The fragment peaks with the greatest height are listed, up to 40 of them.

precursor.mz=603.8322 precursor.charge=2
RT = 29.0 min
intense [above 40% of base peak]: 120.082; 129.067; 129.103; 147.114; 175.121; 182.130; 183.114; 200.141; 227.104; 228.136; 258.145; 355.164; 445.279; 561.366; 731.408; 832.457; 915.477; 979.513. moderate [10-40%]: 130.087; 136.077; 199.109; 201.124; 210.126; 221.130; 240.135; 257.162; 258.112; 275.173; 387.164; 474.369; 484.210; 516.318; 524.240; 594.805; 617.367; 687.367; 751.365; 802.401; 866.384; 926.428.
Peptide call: AGVFTNTAGLQK
Chance of being right: 0.99
Formula: C53H87N15O17
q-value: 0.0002
From protein: Regulator of telomere elongation helicase 1 (RTEL1, Q9NZ71)
Residues: 380-391
Measured neutral mass: 1205.650 Da
Residues the ladder does not order: A1-G2, G9-L10
Annotation: 120.082 is Imm-F, 129.067 is b2, 129.103 is y1-H2O, 130.087 is y1-NH3, 147.114 is y1, 200.141 is a3, 210.126 is b3-H2O, 228.136 is b3, 257.162 is y2-H2O, 258.145 is y2-NH3, 275.173 is y2, 445.279 is y4, 516.318 is y5, 617.367 is y6, 731.408 is y7, 832.457 is y8

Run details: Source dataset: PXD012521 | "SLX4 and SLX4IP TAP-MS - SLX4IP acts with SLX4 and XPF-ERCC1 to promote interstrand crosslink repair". Species of origin: Homo sapiens. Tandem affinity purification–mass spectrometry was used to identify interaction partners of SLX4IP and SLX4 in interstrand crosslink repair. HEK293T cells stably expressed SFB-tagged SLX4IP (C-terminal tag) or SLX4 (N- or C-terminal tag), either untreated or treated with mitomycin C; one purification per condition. Sample conditions: strain: HEK293T; material: cells; treatment: untreated; extract: tandem affinity purification (streptavidin and S-protein beads). Peptides were generated by digestion with trypsin. Tandem mass spectra were obtained on Q Exactive by means of HCD fragmentation.